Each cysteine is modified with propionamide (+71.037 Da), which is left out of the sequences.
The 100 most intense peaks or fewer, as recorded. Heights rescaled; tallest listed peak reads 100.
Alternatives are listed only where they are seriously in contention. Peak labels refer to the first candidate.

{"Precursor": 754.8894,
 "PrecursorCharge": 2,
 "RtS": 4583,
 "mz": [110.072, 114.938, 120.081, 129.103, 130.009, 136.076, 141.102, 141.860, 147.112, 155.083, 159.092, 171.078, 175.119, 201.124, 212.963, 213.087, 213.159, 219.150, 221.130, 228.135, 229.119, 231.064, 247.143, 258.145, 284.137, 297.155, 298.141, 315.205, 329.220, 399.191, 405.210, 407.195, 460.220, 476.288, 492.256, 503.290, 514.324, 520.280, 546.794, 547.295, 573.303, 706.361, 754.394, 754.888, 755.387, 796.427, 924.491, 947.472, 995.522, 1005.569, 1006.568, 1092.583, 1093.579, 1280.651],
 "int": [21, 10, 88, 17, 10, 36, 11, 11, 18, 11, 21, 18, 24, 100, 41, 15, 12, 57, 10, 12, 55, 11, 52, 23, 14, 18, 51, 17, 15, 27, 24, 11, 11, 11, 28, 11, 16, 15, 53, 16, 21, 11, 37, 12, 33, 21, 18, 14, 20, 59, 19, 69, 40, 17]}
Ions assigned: 129.10: y1-18, 136.08: imm(Y), 147.11: y1, 201.12: a2, 229.12: b2, 258.15: y2-18, 297.16: int PAQ, 298.14: b3-18, 399.19: b4-18, 405.21: int QYI, 407.20: y3, 460.22: int PAQY, 520.28: y4, 546.79: y9^2, 547.30: y9^2+i, 573.30: int PAQYI, 754.89: parent^2, 796.43: y6, 924.49: y7, 995.52: y8, 1092.58: y9, 1093.58: y9+i, 1280.65: y11
Suggested sequence: DLSTPAQYILMEK (confidence 0.99)
Modifications: none; Formula: C67H109N15O22S; Monoisotopic mass: 1507.7592 Da; Protein: Ras-related protein Rab-34 (RAB34, A0A3Q1LX70); Taxon: Bos taurus

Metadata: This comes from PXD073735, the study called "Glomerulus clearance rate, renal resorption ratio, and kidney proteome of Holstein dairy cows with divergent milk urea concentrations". Organism(s): Bos taurus. Conditions of this sample: strain: German Holstein; material: kidney cortex and medulla; medium: total mixed ration, 15% crude protein. Cleaved with trypsin. The experiment used Q Exactive HF as its mass spectrometer.